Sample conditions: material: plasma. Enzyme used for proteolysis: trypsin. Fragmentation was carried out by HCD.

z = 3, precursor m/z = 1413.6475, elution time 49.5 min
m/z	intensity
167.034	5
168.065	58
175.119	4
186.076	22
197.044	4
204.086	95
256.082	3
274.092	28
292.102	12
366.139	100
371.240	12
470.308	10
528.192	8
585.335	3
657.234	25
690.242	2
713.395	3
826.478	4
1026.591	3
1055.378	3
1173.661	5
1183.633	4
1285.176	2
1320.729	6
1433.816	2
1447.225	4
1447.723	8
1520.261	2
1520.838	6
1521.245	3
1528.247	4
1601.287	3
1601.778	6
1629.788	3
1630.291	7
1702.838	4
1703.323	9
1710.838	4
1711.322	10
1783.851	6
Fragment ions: 175.12 is y(1) +R; 371.24 is y(3) +PV; 470.31 is y(4) +V; 585.34 is y(5) +D; 713.40 is y(6) +Q; 826.48 is y(7) +L; 1026.59 is y(9) +TV; 1173.66 is y(10) +F; 1320.73 is y(11) +F; 1433.82 is y(12) +L; 1520.84 is y(13) +S; 168.07 is HexNAc-2H2O oxonium; 186.08 is HexNAc-H2O oxonium; 204.09 is HexNAc oxonium; 274.09 is NeuAc-H2O oxonium; 292.10 is NeuAc oxonium; 366.14 is HexHexNAc oxonium; 528.19 is Hex2HexNAc oxonium; 657.23 is HexHexNAcNeuAc oxonium; 1183.63 is Y1++; 1285.18 is Y2++; 1447.23 is Y4++; 1528.25 is Y5++; 1447.72 is Y4++ isotope
Best hit: VSNQTLSLFFTVLQDVPVR carrying about 2076 Da of N-glycan of unsettled composition
Estimated probability: 90%
Close rivals: none found
Precursor neutral mass: 4237.921 Da